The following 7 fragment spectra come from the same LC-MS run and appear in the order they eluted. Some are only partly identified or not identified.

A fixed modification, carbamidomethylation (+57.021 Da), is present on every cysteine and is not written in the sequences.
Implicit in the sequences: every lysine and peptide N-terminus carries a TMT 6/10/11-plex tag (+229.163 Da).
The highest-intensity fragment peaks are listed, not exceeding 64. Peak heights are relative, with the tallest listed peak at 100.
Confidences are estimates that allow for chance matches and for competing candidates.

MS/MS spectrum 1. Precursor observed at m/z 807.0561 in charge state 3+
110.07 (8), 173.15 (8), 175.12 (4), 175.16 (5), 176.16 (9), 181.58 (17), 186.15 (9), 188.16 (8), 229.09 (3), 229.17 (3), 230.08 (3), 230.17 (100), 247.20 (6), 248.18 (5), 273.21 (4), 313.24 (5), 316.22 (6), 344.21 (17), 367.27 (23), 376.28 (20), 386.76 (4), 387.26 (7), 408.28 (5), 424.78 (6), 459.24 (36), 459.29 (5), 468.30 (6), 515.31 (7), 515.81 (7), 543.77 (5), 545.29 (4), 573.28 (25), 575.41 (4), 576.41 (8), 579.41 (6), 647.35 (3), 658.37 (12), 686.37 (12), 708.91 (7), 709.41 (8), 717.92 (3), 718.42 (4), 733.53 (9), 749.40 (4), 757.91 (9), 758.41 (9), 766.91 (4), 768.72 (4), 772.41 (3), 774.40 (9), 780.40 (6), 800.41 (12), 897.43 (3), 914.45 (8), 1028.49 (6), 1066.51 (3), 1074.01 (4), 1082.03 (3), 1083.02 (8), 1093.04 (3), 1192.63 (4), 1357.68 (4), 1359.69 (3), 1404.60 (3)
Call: NDNLNNNTCDS[Phospho]DKK
Reliability: 0.90
Close rivals: NDNLNNNT[Phospho]CDSDKK 0.05
Too few site-determining ions to place the modification firmly.
Chemical formula: C86[13C]12H163N25[15N]3O38PS; Protein's organism: Plasmodium falciparum; Precursor neutral mass: 2418.146 Da
Annotation for the first candidate: 376.28 y1, 733.53 y2, 367.27 y2 2+, 424.78 y3 2+, 344.21 b1, 459.24 b2, 573.28 b3, 686.37 b4, 800.41 b5, 914.45 b6, 1028.49 b7, 1404.60 b10, 459.29 y4-H3PO4 2+, 1192.63 y6-H3PO4, 647.35 y7-H3PO4 2+, 897.43 b6-NH3, 316.22 a1, 545.29 a3, 658.37 a4, 772.41 a5, 774.40 p-H3PO4 3+, 230.17 whole tag

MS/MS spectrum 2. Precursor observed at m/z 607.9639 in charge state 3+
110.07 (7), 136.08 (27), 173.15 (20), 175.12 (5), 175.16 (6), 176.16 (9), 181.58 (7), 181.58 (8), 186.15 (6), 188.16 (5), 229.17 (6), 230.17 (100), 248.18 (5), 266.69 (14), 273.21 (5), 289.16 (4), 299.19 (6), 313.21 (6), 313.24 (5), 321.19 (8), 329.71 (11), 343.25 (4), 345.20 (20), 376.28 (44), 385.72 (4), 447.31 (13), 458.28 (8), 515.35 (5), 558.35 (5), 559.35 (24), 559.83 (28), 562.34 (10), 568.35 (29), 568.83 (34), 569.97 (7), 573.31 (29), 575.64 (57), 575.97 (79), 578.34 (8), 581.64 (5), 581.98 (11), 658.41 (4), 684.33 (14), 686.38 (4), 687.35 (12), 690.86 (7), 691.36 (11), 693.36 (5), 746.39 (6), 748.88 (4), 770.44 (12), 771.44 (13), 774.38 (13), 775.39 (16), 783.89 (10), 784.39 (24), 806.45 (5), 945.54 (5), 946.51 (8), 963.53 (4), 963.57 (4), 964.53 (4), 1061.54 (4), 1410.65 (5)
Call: DLDNSY[Phospho]ASDRK
Reliability: 0.55
Close rivals: DLDNSYAS[Phospho]DRK 0.40
Too few site-determining ions to place the modification firmly.
Protein's organism: Plasmodium falciparum; Precursor neutral mass: 1820.870 Da
Annotation for the first candidate: 376.28 y1, 266.69 y2 2+, 345.20 b1, 458.28 b2, 573.31 b3, 687.35 b4, 774.38 b5, 515.35 y2-NH3, 746.39 a5, 136.08 immonium Y, 230.17 whole tag

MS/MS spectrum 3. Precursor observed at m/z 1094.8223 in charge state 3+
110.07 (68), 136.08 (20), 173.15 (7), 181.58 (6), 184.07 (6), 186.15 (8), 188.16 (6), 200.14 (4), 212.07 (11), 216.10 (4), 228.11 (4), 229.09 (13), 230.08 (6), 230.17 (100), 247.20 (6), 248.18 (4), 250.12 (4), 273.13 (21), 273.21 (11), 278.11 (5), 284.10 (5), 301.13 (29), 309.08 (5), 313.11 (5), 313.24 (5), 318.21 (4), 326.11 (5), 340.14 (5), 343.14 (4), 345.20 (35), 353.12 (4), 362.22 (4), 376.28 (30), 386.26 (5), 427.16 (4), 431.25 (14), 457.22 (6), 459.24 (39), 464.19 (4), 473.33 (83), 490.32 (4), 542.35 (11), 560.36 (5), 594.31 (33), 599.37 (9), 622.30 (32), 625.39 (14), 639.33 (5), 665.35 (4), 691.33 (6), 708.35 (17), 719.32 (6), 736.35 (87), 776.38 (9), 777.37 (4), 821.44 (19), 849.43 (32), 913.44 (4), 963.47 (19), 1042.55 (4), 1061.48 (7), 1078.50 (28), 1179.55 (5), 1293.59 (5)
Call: DNYNINDTNNNNYHY[Phospho]TNNNTSPK
Reliability: 0.35
Close rivals: DNYNINDTNNNNYHYTNNNT[Phospho]SPK 0.25; DNYNINDTNNNNYHYTNNNTS[Phospho]PK 0.15; DNYNINDTNNNNYHYT[Phospho]NNNTSPK 0.15; none of these 0.10
Too few site-determining ions to place the modification firmly.
Protein's organism: Plasmodium falciparum; Precursor neutral mass: 3281.445 Da
Annotation for the first candidate: 376.28 y1, 473.33 y2, 560.36 y3, 345.20 b1, 459.24 b2, 622.30 b3, 736.35 b4, 849.43 b5, 963.47 b6, 1078.50 b7, 1179.55 b8, 1293.59 b9, 542.35 y3-H2O, 719.32 b4-NH3, 1061.48 b7-NH3, 431.25 a2, 594.31 a3, 708.35 a4, 821.44 a5, 216.10 int TN, 229.09 int NN, 230.08 int ND, 250.12 int NY-CO, 273.13 int YH-CO, 278.11 int NY, 301.13 int YH, 343.14 int NNN, 110.07 immonium H, 136.08 immonium Y, 230.17 whole tag

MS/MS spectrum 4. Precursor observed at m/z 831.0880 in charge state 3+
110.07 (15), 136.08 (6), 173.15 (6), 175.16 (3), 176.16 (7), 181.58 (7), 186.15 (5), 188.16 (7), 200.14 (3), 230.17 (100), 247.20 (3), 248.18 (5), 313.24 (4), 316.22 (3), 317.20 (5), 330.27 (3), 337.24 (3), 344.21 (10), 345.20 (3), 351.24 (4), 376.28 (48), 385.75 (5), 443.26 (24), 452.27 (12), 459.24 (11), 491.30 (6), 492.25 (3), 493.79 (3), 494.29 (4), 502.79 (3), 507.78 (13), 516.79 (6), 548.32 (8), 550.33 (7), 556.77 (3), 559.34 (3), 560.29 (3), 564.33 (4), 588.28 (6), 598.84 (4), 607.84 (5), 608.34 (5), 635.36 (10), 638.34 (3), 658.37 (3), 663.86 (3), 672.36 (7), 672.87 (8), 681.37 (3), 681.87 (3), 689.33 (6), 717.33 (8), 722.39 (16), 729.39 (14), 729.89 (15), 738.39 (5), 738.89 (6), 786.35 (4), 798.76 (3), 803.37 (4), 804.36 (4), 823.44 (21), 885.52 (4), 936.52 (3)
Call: NKS[Phospho]DEISENITSSGDK
Reliability: 0.99
Close rivals: none found
Chemical formula: C92[13C]12H175N23[15N]3O41P; Protein's organism: Plasmodium falciparum; Precursor neutral mass: 2490.242 Da
Annotation: 376.28 y1, 491.30 y2, 548.32 y3, 635.36 y4, 722.39 y5, 823.44 y6, 936.52 y7, 344.21 b1, 351.24 b2 2+, 492.25 b4 2+, 556.77 b5 2+, 385.75 b3-H3PO4 2+, 885.52 b4-H3PO4, 443.26 b4-H3PO4 2+, 507.78 b5-H3PO4 2+, 564.33 b6-H3PO4 2+, 607.84 b7-H3PO4 2+, 672.36 b8-H3PO4 2+, 729.39 b9-H3PO4 2+, 316.22 a1, 230.17 whole tag, 608.34 b7-H3PO4 2+ iso1, 672.87 b8-H3PO4 2+ iso1, 729.89 b9-H3PO4 2+ iso1

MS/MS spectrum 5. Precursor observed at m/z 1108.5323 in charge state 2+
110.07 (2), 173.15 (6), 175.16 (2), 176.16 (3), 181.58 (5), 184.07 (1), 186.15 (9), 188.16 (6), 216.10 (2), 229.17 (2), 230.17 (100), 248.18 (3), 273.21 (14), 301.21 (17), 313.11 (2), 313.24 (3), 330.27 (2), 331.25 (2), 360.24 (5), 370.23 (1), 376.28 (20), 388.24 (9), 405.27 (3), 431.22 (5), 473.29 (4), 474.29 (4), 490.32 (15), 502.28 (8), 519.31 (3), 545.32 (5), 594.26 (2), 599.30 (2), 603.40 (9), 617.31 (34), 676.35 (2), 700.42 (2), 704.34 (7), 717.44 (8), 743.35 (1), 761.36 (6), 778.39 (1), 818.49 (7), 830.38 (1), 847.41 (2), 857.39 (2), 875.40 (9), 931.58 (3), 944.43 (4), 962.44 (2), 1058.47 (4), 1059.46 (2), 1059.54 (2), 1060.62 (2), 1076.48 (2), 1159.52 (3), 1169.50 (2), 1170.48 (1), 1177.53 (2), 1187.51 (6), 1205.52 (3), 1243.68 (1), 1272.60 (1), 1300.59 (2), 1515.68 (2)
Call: ASNDSGNS[Phospho]NELTNLNK
Reliability: 0.99
Close rivals: none found
Chemical formula: C81[13C]8H149N24[15N]2O37P; Protein's organism: Plasmodium falciparum; Precursor neutral mass: 2215.050 Da
Annotation: 376.28 y1, 490.32 y2, 603.40 y3, 717.44 y4, 818.49 y5, 931.58 y6, 1060.62 y7, 301.21 b1, 388.24 b2, 502.28 b3, 617.31 b4, 704.34 b5, 761.36 b6, 875.40 b7, 473.29 y2-NH3, 700.42 y4-NH3, 1243.68 y9-H3PO4, 370.23 b2-H2O, 599.30 b4-H2O, 743.35 b6-H2O, 857.39 b7-H2O, 944.43 b8-H3PO4, 1058.47 b9-H3PO4, 1187.51 b10-H3PO4, 1300.59 b11-H3PO4, 1515.68 b13-H3PO4, 273.21 a1, 360.24 a2, 474.29 a3, 676.35 a5, 847.41 a7, 1059.54 p-H3PO4 2+, 216.10 int TN, 230.17 whole tag

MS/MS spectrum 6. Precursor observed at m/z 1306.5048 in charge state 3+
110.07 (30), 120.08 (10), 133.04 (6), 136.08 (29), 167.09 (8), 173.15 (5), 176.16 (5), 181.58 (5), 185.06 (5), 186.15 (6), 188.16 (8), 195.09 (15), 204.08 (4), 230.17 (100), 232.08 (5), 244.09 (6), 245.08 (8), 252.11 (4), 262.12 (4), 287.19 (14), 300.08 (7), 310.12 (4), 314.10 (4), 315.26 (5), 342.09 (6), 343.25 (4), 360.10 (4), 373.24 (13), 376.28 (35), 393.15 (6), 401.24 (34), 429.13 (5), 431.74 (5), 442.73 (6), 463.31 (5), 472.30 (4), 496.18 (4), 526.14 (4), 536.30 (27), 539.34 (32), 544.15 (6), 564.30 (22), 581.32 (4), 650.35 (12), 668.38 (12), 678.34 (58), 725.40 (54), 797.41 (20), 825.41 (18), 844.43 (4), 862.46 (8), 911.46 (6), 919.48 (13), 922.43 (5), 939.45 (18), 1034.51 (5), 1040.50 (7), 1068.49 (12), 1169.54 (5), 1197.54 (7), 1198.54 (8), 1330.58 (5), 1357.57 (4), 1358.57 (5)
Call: GNYNFNEECAYDDS[Phospho]DEDDEYEDGHGEYK
Reliability: 0.40
Close rivals: GNYNFNEECAYDDSDEDDEY[Phospho]EDGHGEYK 0.30; GNYNFNEECAY[Phospho]DDSDEDDEYEDGHGEYK 0.25
Too few site-determining ions to place the modification firmly.
Protein's organism: Plasmodium falciparum; Precursor neutral mass: 3916.493 Da
Annotation for the first candidate: 376.28 y1, 539.34 y2, 668.38 y3, 725.40 y4, 862.46 y5, 431.74 y5 2+, 919.48 y6, 1034.51 y7, 287.19 b1, 401.24 b2, 564.30 b3, 678.34 b4, 825.41 b5, 939.45 b6, 1068.49 b7, 1197.54 b8, 1357.57 b9, 922.43 b6-NH3, 373.24 a2, 536.30 a3, 650.35 a4, 797.41 a5, 911.46 a6, 1040.50 a7, 1169.54 a8, 167.09 int GH-CO, 195.09 int GH, 204.08 int CA-CO, 232.08 int CA, 244.09 int NE, 245.08 int DE, 252.11 int GHG, 262.12 int NF, 310.12 int DGH, 342.09 int DED-H2O, 360.10 int DED, 110.07 immonium H, 120.08 immonium F, 133.04 immonium C(cam), 136.08 immonium Y, 230.17 whole tag, 1198.54 b8 iso1, 1358.57 b9 iso1

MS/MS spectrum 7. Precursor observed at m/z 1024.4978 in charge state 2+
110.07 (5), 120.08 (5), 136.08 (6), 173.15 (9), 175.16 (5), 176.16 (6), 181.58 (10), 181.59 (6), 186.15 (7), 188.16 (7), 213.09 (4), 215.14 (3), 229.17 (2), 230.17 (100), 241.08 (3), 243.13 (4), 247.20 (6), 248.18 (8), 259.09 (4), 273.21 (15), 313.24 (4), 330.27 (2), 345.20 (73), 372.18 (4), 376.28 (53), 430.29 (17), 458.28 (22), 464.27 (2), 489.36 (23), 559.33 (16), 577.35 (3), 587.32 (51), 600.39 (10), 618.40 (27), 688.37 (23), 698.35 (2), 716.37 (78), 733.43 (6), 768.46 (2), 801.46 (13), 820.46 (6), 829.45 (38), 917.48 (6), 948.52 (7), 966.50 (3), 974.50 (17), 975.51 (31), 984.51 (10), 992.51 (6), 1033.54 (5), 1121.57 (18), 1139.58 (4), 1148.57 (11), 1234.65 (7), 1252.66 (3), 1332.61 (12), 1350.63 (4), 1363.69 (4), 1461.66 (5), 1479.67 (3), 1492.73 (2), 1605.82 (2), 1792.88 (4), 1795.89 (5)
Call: DLEELFGDS[Phospho]DELK
Reliability: 0.99
Close rivals: none found
Chemical formula: C81[13C]8H141N16[15N]2O34P; Protein's organism: Plasmodium falciparum; Precursor neutral mass: 2046.981 Da
Annotation: 376.28 y1, 489.36 y2, 618.40 y3, 733.43 y4, 345.20 b1, 458.28 b2, 587.32 b3, 716.37 b4, 829.45 b5, 1033.54 b7, 1148.57 b8, 600.39 y3-H2O, 917.48 y6-H3PO4, 974.50 y7-H3PO4, 1121.57 y8-H3PO4, 1234.65 y9-H3PO4, 1363.69 y10-H3PO4, 1492.73 y11-H3PO4, 1605.82 y12-H3PO4, 698.35 b4-H2O, 430.29 a2, 559.33 a3, 688.37 a4, 801.46 a5, 975.51 p-H3PO4 2+, 215.14 int LE-CO, 241.08 int EE-H2O, 243.13 int LE, 259.09 int EE, 372.18 int LEE, 120.08 immonium F, 230.17 whole tag

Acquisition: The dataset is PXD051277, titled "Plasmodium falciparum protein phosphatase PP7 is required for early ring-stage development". This one is from Plasmodium falciparum 3D7. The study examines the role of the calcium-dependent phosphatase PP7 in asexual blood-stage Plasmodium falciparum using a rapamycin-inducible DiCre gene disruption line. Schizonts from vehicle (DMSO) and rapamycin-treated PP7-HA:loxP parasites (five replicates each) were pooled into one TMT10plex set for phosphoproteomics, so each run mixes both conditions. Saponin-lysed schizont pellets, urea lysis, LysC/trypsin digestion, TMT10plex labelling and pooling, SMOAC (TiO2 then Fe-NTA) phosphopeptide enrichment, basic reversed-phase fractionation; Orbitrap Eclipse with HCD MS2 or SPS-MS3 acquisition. Conditions of this sample: strain: 3D7 DiCre PP7-HA:loxP; material: schizonts (saponin-lysed parasite pellet); medium: RPMI 1640 with Albumax II in human erythrocytes; extract: SMOAC phosphopeptide enrichment, basic reversed-phase fractionation; tmt channels: vehicle (DMSO) vs rapamycin-induced PP7 disruption, 5 each; fraction: fraction 4. Proteins were cut into peptides with trypsin. Mass spectrometer: Orbitrap Eclipse. Fragmentation method: HCD.